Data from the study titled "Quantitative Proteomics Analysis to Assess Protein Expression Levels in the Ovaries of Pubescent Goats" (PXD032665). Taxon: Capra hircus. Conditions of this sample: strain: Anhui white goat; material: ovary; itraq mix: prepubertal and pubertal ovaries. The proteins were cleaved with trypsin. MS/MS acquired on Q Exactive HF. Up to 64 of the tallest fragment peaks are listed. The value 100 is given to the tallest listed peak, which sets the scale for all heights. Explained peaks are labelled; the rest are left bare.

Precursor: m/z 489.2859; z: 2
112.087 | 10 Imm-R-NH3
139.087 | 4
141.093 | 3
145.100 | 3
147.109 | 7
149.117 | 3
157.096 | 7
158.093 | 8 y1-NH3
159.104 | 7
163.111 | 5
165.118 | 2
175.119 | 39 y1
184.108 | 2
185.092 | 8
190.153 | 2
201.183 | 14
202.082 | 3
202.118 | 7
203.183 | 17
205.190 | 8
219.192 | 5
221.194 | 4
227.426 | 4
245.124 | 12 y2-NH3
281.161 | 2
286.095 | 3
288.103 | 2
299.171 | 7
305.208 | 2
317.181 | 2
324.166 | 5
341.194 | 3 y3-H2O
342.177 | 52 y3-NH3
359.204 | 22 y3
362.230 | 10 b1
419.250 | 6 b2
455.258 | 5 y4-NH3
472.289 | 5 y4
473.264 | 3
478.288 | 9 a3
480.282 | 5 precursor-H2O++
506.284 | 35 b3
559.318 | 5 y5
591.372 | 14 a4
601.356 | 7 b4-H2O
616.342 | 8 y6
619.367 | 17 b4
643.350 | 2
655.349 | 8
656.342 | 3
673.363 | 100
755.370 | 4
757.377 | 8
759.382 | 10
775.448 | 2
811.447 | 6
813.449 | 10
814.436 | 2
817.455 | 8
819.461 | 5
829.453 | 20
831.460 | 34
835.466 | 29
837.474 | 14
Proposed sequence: (+304.21)-GGSLPSR
Confidence: 95%
Other candidates: none found
Modifications: an iTRAQ 8-plex tag on the N-terminus
Chemical formula: C34[13C]7H72N13[15N]O13
Monoisotopic mass: 976.5608 Da
Mass error: -3.7 ppm
Precursor neutral mass: 976.557 Da
Residues the ladder does not order: P5-S6